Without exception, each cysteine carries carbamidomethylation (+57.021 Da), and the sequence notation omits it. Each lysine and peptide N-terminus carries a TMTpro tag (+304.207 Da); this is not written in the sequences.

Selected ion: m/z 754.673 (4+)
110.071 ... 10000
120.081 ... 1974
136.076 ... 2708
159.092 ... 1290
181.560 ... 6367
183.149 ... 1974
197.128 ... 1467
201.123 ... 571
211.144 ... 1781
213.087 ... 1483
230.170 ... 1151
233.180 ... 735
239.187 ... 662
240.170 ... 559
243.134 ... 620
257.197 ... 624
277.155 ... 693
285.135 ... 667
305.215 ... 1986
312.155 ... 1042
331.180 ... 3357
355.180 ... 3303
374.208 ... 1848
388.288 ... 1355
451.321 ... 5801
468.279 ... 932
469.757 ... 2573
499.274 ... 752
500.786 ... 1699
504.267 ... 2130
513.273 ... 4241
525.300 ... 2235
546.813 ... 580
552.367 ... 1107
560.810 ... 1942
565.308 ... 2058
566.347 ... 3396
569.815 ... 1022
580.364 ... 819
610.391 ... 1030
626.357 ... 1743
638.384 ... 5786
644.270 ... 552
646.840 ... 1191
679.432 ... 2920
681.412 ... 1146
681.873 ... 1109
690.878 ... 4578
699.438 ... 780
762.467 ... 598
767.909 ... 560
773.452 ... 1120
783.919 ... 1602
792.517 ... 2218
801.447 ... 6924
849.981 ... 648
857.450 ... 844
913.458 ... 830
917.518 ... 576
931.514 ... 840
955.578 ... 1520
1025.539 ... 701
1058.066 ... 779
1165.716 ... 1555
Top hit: YGLYHSLLEWFHPLYLLDK
Est. probability: 0.99
Could also be: none
Molecular formula: C136[13C]14H217N27[15N]4O34 | Theoretical neutral mass: 3014.6555 Da | Matched intensity: 69% | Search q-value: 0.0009 | Protein match: Tissue alpha-L-fucosidase (FUCA1, P04066) | Taxon: Homo sapiens | Neutral mass: 3014.663 Da | Stretches of unproven order: P13-L14
Identified fragments: 110.071 = Imm-H, 120.081 = Imm-F, 136.076 = Imm-Y, 159.092 = Imm-W, 183.149 = internal PL-CO, 201.123 = internal SL, 211.144 = internal PL, 243.134 = internal LE, 277.155 = internal LY, 285.135 = internal FH, 305.215 = whole tag, 374.208 = internal PLY, 451.321 = y1+, 468.279 = b1+, 469.757 = b5++, 504.267 = b6-H2O++, 513.273 = b6++, 525.300 = b2+, 560.810 = b7-H2O++, 566.347 = y2+, 569.815 = b7++, 610.391 = a3+, 626.357 = b8++, 638.384 = b3+, 679.432 = y3+, 681.873 = b9-H2O++, 690.878 = b9++, 773.452 = a4+, 783.919 = b10++, 792.517 = y4+, 801.447 = b4+, 857.450 = b11++, 955.578 = y5+, 1025.539 = b6+, 1165.716 = y7+

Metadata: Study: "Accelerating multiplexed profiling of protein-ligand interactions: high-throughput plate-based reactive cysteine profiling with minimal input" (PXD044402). Sampled organism(s): Homo sapiens. Proteolysis was carried out with trypsin. These are HCD spectra acquired on Orbitrap Eclipse.